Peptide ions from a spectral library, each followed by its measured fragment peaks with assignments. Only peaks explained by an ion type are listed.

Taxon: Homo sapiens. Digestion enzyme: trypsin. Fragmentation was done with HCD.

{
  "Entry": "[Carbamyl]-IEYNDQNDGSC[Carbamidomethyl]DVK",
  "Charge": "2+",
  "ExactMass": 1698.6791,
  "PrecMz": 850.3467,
  "Mz": [129.102, 130.086, 136.075, 147.113, 157.097, 246.181, 278.112, 286.139, 361.209, 389.143, 393.139, 407.155, 449.203, 608.268, 665.291, 699.269, 707.777, 780.316, 877.333, 894.360, 1005.383, 1022.422, 1137.446, 1234.458, 1251.489, 1397.516, 1414.549, 1543.587],
  "intensity": [999, 164, 386, 419, 824, 255, 146, 655, 132, 126, 107, 71, 71, 104, 445, 71, 112, 312, 71, 389, 167, 191, 407, 113, 384, 97, 188, 87],
  "ion": ["a_1+", "y_1-NH3+", "Y immonium", "y_1+", "b_1+", "y_2+", "internal-YN", "b_2+", "y_3+", "internal-EYN-H2O", "internal-YND", "internal-EYN", "b_3+", "y_5+", "y_6+", "y_12-NH3++", "y_12++", "y_7+", "y_8-NH3+", "y_8+", "y_9-NH3+", "y_9+", "y_10+", "y_11-NH3+", "y_11+", "y_12-NH3+", "y_12+", "y_13+"]
}
Estimated confidence: secure

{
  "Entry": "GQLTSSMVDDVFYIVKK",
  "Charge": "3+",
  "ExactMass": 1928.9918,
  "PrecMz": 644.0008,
  "Mz": [101.071, 104.052, 120.080, 129.102, 136.075, 147.112, 169.060, 186.086, 187.143, 215.138, 275.206, 299.170, 374.274, 487.358, 650.418, 722.383, 765.895, 797.489, 816.423, 816.919, 1126.609, 1225.680],
  "intensity": [107, 114, 324, 277, 251, 115, 490, 999, 99, 138, 129, 120, 165, 111, 185, 143, 193, 246, 188, 244, 393, 272],
  "ion": ["Q immonium", "M immonium", "F immonium", "y_1-H2O+", "Y immonium", "y_1+", "b_2-NH3+", "b_2+", "internal-LT-CO", "internal-LT", "y_2+", "b_3+", "y_3+", "y_4+", "y_5+", "y_12++", "y_13++", "y_6+", "y_14++", "y_14++ isotope", "y_9+", "y_10+"]
}
Estimated confidence: secure